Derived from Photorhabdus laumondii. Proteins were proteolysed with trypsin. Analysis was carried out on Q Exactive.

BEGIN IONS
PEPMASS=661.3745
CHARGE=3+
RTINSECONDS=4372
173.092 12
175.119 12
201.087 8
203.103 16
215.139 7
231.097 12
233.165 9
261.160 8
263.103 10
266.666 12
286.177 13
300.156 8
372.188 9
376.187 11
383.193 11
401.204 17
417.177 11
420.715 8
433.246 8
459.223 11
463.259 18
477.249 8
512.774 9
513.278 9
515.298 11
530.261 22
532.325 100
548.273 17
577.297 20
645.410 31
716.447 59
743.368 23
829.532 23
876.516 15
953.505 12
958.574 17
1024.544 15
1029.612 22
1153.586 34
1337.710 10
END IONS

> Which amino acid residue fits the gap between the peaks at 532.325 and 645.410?
The peaks are 113.085 apart, matching leucine or isoleucine (L/I) with residue mass 113.084.

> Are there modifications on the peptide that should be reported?
No, none.

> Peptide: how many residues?
The peptide has 17 residues.

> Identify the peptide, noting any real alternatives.
TEDLRQPLAELAIPFLR (confidence 99%)

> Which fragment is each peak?
y4 = 532.325, y6 = 716.447, b10 = 1153.586, y5 = 645.410, y7 = 829.532, b6 = 743.368, y9 = 1029.612, b10 2+ = 577.297, y8 = 958.574, a2 = 203.103, b9 = 1024.544, y15 2+ = 876.516, y1 = 175.119, y4 2+ = 266.666, b8 = 953.505, int. AE-CO = 173.092, b2 = 231.097, b12 = 1337.710, int. FL-CO = 233.165, b6 2+ = 372.188, int. DLRQ = 513.278, b9 2+ = 512.774, int. AE = 201.087, int. FL = 261.160, b7 2+ = 420.715

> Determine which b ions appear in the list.
b2, b6, b7, b8, b9, b10 and b12.

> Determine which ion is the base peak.
The peak at m/z 532.325 is the ion y4, which here means the last 4 residues (PFLR), charge 1+.

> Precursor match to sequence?
By calculation the m/z is 661.3738, which means an error of +1.0 ppm.